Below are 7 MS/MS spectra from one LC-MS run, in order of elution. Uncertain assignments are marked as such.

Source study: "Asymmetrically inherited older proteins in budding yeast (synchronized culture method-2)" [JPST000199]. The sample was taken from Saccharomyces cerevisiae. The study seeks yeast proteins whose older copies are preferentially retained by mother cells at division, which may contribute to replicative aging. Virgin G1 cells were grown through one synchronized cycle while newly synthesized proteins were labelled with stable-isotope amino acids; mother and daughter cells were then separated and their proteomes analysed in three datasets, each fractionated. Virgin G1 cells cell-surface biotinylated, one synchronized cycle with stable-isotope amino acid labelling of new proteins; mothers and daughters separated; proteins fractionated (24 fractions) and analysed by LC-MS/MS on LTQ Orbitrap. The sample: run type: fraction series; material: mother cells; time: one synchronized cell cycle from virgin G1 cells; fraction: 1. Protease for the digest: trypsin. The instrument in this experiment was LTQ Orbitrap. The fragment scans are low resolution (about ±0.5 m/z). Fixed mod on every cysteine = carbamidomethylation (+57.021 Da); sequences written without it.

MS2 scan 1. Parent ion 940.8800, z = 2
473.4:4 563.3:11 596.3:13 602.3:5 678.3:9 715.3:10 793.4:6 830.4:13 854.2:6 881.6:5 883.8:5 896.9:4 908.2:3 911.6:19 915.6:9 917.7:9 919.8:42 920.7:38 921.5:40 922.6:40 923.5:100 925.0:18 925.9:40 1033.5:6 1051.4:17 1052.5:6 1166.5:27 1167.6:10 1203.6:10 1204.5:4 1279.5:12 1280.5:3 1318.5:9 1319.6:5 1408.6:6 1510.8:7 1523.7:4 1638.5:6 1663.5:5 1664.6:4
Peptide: GGKDDEIDEEDDSEEAK, confident, 99%
Mods: none | Share of listed intensity explained: 39% | Cleavages seen: 11 of 16 | Organism: Saccharomyces cerevisiae
What each peak is: 473.4 b5+; 563.3 y5+; 602.3 b6+; 678.3 y6+; 715.3 b7+; 793.4 y7+; 830.4 b8+; 883.8 y15++; 922.6 y8+; 1033.5 y9-H2O+; 1051.4 y9+; 1052.5 y9+ iso1; 1166.5 y10+; 1167.6 y10+ iso1; 1203.6 b11+; 1204.5 b11+ iso1; 1279.5 y11+; 1280.5 y11+ iso1; 1318.5 b12+; 1319.6 b12+ iso1; 1408.6 y12+; 1523.7 y13+; 1663.5 b15+; 1664.6 b15+ iso1

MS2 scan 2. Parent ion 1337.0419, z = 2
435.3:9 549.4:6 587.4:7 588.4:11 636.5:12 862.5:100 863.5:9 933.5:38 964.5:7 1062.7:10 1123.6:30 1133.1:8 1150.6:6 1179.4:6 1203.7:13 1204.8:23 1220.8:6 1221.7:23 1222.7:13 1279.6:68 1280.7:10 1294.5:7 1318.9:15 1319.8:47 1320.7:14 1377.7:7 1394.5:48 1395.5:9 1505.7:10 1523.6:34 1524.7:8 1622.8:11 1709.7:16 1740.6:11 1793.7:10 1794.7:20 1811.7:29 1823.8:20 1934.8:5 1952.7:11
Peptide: WEQNYENSVEDGCEAPESNPYR, confident, 99%
Mods: only the fixed ones | Share of listed intensity explained: 67% | Cleavages seen: 12 of 21 | Organism: Saccharomyces cerevisiae
What each peak is: 435.3 y3+; 549.4 y4+; 636.5 y5+; 862.5 y7+; 863.5 y7+ iso1; 933.5 y8+; 964.5 b7+; 1150.6 b9+; 1179.4 y20++; 1279.6 y11+ or b10+; 1394.5 y12+; 1395.5 y12+ iso1; 1505.7 y13-H2O+; 1523.6 y13+; 1524.7 y13+ iso1; 1622.8 y14+; 1709.7 y15+; 1740.6 b14+; 1793.7 b15-H2O+; 1794.7 b15-NH3+; 1811.7 b15+; 1823.8 y16+; 1934.8 y17-H2O+; 1952.7 y17+

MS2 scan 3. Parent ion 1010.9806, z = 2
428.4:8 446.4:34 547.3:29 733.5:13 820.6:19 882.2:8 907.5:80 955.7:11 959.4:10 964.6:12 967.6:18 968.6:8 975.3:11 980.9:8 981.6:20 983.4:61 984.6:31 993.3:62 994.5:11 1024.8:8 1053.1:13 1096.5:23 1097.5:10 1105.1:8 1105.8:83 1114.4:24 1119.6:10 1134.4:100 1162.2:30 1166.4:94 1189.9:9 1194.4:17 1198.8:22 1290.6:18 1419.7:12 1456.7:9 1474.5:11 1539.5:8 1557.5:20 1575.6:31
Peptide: EELDDEGNVISSSVTPTTK, confident, 99%
Mods: none | Share of listed intensity explained: 38% | Cleavages seen: 9 of 18 | Organism: Saccharomyces cerevisiae
What each peak is: 428.4 y4-H2O+; 446.4 y4+; 547.3 y5+; 733.5 y7+; 820.6 y8+; 882.2 y17++; 907.5 y9+; 983.4 b9-H2O+; 1096.5 b10-H2O+; 1114.4 b10+; 1119.6 y11+; 1290.6 y13+; 1419.7 y14+; 1456.7 b14-H2O+; 1474.5 b14+; 1575.6 b15+

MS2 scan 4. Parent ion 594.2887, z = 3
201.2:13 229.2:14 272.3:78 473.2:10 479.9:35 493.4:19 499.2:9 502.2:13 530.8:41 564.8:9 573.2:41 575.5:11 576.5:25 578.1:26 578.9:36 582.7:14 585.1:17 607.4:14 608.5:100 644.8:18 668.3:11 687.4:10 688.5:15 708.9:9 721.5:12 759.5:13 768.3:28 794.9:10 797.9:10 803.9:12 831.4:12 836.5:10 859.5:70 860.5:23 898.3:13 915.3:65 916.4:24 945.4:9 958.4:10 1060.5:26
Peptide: NM[Oxidation]NKPCALDLKM[Oxidation]GTR, leaning, 65% / NMNKP[Oxidation]CALDLKM[Oxidation]GTR, doubtful, 25%
Organism: Saccharomyces cerevisiae
What each peak is, taking the likeliest candidate: 473.2 b8++; 479.9 y4+; 530.8 b9++; 608.5 y5+; 721.5 y6+; 794.9 b14-H2O++; 803.9 b14++; 836.5 y7+; 945.4 b8+; 1060.5 b9+

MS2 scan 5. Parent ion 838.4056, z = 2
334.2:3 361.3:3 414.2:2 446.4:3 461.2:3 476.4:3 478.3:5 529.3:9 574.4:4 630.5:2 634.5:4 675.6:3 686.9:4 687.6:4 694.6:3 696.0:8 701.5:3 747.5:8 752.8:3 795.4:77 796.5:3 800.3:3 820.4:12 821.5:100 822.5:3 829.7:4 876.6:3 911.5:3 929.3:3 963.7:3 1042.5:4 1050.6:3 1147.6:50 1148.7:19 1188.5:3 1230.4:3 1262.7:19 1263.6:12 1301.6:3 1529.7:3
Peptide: DGLQDPSSELDTSALK, confident, 99%
Mods: none | Share of listed intensity explained: 40% | Cleavages seen: 9 of 15 | Organism: Saccharomyces cerevisiae
What each peak is: 414.2 b4+; 529.3 b5+; 574.4 y11++; 634.5 y6+; 686.9 y13-H2O++; 696.0 y13++; 747.5 y7+; 800.3 b8+; 829.7 prec-H2O++; 876.6 y8+; 911.5 b9-H2O+; 963.7 y9+; 1042.5 b10+; 1050.6 y10+; 1147.6 y11+; 1148.7 y11+ iso1; 1262.7 y12+; 1263.6 y12+ iso1; 1529.7 b15+

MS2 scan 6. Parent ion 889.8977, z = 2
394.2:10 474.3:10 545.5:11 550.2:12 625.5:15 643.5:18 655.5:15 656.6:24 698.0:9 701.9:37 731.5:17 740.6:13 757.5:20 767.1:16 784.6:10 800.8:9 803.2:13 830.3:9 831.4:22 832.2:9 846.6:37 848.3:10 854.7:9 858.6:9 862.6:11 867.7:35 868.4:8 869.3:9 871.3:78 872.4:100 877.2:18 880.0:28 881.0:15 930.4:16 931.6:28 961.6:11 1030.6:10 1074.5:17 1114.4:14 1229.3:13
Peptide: FDFYDSSSVDAAGIER, fairly confident, 90%
Mods: none | Share of listed intensity explained: 10% | Cleavages seen: 4 of 15 | Organism: Saccharomyces cerevisiae
What each peak is: 474.3 y4+; 545.5 y5+; 731.5 y7+; 830.3 y8+; 1030.6 b9-H2O+; 1074.5 y11-NH3+

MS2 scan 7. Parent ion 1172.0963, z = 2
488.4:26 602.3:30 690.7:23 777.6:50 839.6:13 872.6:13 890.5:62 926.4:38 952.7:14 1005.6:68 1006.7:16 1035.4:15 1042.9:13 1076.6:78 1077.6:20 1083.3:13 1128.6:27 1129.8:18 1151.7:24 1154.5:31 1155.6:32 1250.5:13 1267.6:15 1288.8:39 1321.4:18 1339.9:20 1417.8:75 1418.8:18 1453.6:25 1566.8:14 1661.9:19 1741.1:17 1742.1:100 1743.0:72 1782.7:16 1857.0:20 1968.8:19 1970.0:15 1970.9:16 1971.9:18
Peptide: CLVNDPNIEIVADLSSDILSR, confident, 99%
Mods: only the fixed ones | Share of listed intensity explained: 70% | Cleavages seen: 10 of 20 | Organism: Saccharomyces cerevisiae
What each peak is: 488.4 y4+; 602.3 b5+; 777.6 y7+; 890.5 y8+; 926.4 b8+; 1005.6 y9+; 1006.7 y9+ iso1; 1035.4 y19++; 1076.6 y10+; 1077.6 y10+ iso1; 1083.3 y20-H2O++; 1151.7 b10-NH3+; 1267.6 b11+; 1288.8 y12+; 1417.8 y13+; 1418.8 y13+ iso1; 1453.6 b13+; 1566.8 b14+; 1742.1 y16+; 1743.0 y16+ iso1; 1857.0 y17+